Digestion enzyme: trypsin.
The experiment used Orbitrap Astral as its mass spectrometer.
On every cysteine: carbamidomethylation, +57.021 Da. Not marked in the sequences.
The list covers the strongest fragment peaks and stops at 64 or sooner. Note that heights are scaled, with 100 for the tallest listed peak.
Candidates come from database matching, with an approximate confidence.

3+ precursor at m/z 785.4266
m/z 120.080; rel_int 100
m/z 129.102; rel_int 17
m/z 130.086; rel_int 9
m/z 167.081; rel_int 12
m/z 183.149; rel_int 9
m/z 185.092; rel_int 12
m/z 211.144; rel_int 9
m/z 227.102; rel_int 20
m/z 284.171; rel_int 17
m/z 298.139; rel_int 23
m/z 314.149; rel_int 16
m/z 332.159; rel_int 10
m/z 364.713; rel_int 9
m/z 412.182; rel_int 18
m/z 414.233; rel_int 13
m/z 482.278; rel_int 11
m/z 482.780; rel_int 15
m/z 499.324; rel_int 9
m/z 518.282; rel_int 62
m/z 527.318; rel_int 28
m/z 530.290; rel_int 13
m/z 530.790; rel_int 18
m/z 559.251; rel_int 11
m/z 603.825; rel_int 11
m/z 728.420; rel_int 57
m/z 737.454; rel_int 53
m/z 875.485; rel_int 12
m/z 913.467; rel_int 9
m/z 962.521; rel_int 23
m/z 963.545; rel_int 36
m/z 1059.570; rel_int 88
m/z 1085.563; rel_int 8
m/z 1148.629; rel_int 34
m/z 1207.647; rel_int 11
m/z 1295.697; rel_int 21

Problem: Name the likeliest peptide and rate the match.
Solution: KGEVLPLPEANFPSFPLPHHK
Match probability: 99%

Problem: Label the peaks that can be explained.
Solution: 120.080 is imm. F | 1059.570 is y9 | 518.282 is y4 | 728.420 is y6 | 737.454 is b7 | 963.545 is b9 | 1148.629 is b11 | 527.318 is b5 | 962.521 is y8 | 298.139 is b3-NH3 | 1295.697 is b12 | 227.102 is int(PE) | 412.182 is int(PEAN) | 129.102 is y1-H2O | 284.171 is y2 | 314.149 is int(FPS-H2O) | 530.290 is y9^2+ | 414.233 is b4 | 185.092 is int(PS) | 875.485 is y7 | 167.081 is int(PS-H2O) | 559.251 is int(PEANF) | 482.278 is b9^2+ | 603.825 is y10^2+ | 332.159 is int(FPS) | 364.713 is y6^2+ | 499.324 is a5 | 183.149 is int(LP-CO) | 130.086 is y1-NH3 | 211.144 is int(LP)